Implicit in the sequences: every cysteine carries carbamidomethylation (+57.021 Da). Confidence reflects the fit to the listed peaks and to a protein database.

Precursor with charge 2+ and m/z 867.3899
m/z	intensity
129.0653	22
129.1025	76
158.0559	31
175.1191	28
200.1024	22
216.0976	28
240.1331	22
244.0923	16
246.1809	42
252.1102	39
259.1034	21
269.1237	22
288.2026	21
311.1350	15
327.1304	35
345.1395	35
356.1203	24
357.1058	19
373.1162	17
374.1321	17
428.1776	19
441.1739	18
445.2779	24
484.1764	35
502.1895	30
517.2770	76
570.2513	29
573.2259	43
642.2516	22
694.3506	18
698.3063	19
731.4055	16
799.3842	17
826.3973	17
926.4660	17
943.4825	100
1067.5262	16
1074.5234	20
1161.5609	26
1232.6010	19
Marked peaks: y2 +KV 246.1809, y4 +AQ 445.2779, y7 +NTA 731.4055, y9 +PD 943.4825, y10 +M 1074.5234, y11 +S 1161.5609, y12 +A 1232.6010, b1 +(carb)-N 158.0559, b2 +T 259.1034, b3 +D 374.1321, b4 +Q 502.1895, b5 +A 573.2259, y9-NH3 926.4660, b3-H2O 356.1203, b3-NH3 357.1058, b4-H2O 484.1764, b6-H2O 642.2516, internal QA 200.1024, internal NT 216.0976, internal DQ 244.0923, internal PDN 327.1304, internal TDQ 345.1395, internal PDNT 428.1776, internal PDNTAA 570.2513
Ranked matches:
#1 (carb)-NTDQASMPDNTAAQKV, probability 99%
Theoretical neutral mass: 1732.7686 Da
Error: -1.9 ppm
Matched intensity: 61%
Neutral mass: 1732.765 Da
Stretches of unproven order: P8-D9, N10-A12, A13-Q14, K15-V16

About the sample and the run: Species: Homo sapiens. The peptide ions were fragmented by HCD.